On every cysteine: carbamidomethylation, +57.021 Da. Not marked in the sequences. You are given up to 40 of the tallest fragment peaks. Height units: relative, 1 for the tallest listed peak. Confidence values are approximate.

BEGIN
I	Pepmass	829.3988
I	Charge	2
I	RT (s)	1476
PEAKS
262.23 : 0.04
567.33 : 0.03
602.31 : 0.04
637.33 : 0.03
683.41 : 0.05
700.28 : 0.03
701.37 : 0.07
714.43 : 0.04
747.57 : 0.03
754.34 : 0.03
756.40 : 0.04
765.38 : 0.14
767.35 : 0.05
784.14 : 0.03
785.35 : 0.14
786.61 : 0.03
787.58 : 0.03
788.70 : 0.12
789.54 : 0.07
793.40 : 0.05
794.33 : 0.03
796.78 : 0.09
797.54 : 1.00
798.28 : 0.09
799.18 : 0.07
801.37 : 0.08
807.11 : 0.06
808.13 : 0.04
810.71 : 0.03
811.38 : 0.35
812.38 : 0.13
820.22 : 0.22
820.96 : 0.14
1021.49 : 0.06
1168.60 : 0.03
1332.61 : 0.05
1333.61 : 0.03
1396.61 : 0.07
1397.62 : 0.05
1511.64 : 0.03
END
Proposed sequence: YSLRNSSNVM(+15.99)LDDK (strong, 90%)
Molecular formula: C68H112N20O26S; Error: +3.2 ppm; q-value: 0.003; Neutral mass: 1656.783 Da
Fragment assignments: y2 262.23 | y5 637.33 | b13²⁺ 756.40 | precursor-H2O²⁺ 820.22 | b9 1021.49 | b10 1168.60 | b12 1396.61 | b12 M+1 1397.62 | b13 1511.64

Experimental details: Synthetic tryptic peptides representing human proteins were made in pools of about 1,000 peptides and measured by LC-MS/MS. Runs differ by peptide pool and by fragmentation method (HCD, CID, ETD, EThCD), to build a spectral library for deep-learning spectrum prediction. Experimental condition: run type: standard; material: synthetic tryptic peptide pool. MS2 spectra: CID, acquired on Orbitrap Fusion ETD. Expect fragment mass errors of up to 0.5 m/z. Sample: chemically synthesised peptides.